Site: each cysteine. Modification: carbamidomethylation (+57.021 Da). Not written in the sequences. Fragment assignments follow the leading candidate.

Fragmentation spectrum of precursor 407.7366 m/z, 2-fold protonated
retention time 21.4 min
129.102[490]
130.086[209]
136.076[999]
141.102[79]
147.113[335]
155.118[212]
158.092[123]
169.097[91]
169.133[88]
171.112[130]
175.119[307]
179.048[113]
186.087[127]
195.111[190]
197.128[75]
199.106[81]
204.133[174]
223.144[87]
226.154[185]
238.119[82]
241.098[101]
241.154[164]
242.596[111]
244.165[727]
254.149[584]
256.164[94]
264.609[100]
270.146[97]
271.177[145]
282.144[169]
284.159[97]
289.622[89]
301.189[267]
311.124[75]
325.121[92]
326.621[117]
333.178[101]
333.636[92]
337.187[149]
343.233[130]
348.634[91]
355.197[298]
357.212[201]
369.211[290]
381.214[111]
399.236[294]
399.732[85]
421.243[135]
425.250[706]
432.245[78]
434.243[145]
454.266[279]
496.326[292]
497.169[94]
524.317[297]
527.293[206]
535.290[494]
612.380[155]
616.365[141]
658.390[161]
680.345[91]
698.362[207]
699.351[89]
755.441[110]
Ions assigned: y1+ at 147.113, y2+ at 204.133, y3+ at 333.178, y4+ at 432.245, y6+ at 616.365, y7++ at 357.212, b2+ at 199.106, b3+ at 270.146, y1-H2O+ at 129.102, y1-NH3+ at 130.086, a2+ at 171.112
Interpretation: TPAIVEGK (strong, 90%)
Precursor error: -1.2 ppm
Intensity explained: 16%
Cleavages seen: 7 of 7
Protein: Coiled-coil-containing protein (legC6, Q5ZV52)
Location: 482-489
Protein's organism: Legionella pneumophila
Residues whose order the peaks leave open: none

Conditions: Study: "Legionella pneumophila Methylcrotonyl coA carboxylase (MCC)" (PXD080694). Species listed for the study: Legionella pneumophila subsp. pneumophila and Legionella pneumophila subsp. pneumophila str. Philadelphia 1. Conditions of this sample: strain: Philadelphia 1 (ATCC 33152); extract: StrepXT affinity purification, SDS-PAGE gel band. Enzyme used for proteolysis: trypsin. Which instrument? Orbitrap Exploris 240.